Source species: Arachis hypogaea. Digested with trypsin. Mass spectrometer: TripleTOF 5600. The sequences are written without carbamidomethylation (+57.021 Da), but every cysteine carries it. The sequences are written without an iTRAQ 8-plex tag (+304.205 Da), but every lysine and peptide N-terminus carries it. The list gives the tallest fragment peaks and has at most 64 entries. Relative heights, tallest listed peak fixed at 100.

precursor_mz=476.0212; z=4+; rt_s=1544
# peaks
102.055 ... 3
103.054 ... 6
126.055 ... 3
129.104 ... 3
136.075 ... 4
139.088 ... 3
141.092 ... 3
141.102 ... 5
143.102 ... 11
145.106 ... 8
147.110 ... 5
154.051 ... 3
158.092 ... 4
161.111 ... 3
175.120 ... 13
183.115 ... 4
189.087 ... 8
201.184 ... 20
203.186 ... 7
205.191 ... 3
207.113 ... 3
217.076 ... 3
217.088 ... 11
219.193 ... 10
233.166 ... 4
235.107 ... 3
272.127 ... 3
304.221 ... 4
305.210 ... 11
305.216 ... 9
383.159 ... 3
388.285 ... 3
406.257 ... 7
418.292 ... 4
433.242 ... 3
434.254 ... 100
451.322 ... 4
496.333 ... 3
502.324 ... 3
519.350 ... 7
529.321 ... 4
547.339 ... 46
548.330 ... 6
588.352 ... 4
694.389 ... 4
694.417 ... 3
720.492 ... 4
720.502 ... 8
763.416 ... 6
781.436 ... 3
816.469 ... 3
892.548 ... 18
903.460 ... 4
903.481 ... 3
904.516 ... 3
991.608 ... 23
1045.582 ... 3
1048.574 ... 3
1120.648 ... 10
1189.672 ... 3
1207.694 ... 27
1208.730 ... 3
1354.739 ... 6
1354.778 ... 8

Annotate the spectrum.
[(102.055, "imm(E)"), (158.092, "y1-NH3"), (175.120, "y1"), (207.113, "int. FS-CO"), (235.107, "int. FS"), (305.210, "tag ion"), (406.257, "a1"), (434.254, "b1"), (519.350, "a2"), (529.321, "b2-H2O"), (547.339, "b2"), (694.417, "b3"), (720.502, "y3"), (763.416, "b4-H2O"), (781.436, "b4"), (892.548, "y5"), (991.608, "y6"), (1048.574, "b7-H2O"), (1120.648, "y7"), (1189.672, "y8-H2O"), (1207.694, "y8"), (1354.778, "y9")]

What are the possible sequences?
ELFSEVGDLKR
Assignment confidence: confident